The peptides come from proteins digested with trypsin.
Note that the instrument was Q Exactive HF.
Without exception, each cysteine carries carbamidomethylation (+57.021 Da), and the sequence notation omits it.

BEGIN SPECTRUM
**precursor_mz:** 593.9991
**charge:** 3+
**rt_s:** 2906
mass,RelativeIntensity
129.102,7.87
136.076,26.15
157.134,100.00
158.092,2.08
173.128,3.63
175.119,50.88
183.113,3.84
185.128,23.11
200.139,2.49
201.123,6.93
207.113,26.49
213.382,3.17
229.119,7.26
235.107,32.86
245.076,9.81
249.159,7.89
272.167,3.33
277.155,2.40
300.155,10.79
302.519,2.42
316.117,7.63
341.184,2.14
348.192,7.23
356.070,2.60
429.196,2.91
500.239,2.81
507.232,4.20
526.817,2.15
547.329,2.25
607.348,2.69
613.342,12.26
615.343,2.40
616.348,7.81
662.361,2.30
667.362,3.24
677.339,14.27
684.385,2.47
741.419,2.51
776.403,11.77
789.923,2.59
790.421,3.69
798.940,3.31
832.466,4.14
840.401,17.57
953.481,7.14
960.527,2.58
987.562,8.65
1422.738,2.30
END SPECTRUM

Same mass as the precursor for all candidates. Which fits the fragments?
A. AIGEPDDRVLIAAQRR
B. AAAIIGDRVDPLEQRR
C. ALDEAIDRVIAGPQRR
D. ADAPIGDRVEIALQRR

Candidate C.

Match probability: 99%
Fragment assignments: 157.134: a2+; 158.092: y1-NH3+; 175.119: y1+; 185.128: b2+; 201.123: internal LD-CO; 229.119: internal LD; 245.076: internal DE; 300.155: b3+; 429.196: b4+; 500.239: b5+; 526.817: y9++; 613.342: y5+; 667.362: y6-NH3+; 684.385: y6+; 789.923: y14-NH3++; 790.421: y14-NH3++ 13C
Apparently also in the isolation window: AYLYGLM(ox)AGGR/2 at m/z 594.30, with 235.107: b2+; 348.192: b3+; 507.232: y5+; 677.339: y7+; 840.401: y8+; 953.481: y9+